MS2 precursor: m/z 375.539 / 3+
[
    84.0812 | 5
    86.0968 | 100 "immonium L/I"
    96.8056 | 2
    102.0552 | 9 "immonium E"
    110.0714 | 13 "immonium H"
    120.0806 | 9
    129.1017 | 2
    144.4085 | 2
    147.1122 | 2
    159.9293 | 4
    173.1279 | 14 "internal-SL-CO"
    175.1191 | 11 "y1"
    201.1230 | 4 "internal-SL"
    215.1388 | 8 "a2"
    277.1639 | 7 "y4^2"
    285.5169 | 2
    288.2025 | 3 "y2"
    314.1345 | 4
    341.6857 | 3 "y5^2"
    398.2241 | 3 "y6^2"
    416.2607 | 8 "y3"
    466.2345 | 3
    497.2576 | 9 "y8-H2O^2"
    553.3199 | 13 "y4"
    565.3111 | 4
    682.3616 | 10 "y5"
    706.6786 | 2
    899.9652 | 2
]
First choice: LESLEHQLR (confident)
Calculated monoisotopic mass: 1123.5986 Da | Intensity explained: 83% | From protein: Neuronal pentraxin-2 (NPTX2, P47972) | Position in protein: 138-146 | Residues whose order the peaks leave open: L1-S3

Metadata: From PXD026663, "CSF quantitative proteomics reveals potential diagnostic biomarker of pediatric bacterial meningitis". The sample is from Homo sapiens. Conditions of this sample: material: cerebrospinal fluid. Peptides were produced with trypsin as the protease. Instrument of acquisition: Q Exactive. Peaks come from MaxQuant's processed lists, in which most multiply charged fragments are given as 1+.